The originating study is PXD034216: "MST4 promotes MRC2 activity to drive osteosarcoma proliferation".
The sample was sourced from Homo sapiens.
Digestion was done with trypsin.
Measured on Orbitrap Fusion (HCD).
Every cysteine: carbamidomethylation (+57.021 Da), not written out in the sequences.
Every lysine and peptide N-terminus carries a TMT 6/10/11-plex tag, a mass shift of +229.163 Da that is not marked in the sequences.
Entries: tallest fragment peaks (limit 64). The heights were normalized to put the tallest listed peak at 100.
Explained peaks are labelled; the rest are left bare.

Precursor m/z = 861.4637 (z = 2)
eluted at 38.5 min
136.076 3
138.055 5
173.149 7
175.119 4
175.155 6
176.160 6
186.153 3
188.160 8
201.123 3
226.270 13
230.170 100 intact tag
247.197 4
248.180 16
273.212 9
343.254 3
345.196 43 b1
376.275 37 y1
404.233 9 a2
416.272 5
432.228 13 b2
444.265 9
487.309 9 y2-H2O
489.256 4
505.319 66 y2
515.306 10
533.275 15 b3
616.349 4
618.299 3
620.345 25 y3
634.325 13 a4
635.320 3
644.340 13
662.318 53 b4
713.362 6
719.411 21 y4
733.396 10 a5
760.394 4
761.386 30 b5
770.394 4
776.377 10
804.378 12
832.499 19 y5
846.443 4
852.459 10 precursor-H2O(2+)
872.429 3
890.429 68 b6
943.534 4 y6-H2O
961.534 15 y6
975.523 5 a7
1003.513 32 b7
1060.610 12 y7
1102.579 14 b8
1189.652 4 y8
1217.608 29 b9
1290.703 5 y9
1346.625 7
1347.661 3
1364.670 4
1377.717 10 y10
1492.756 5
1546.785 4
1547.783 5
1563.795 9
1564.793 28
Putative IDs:
  DSTEVEIVDEK: high, 99%
Chemical formula: C68[13C]8H126N14[15N]2O28
Theoretical neutral mass: 1720.9137 Da
Intensity explained: 73%
From protein: La-related protein 1B (LARP1B, Q659C4)
Position in protein: 275-285
Organism: Homo sapiens
Order not fixed by the main ion series: none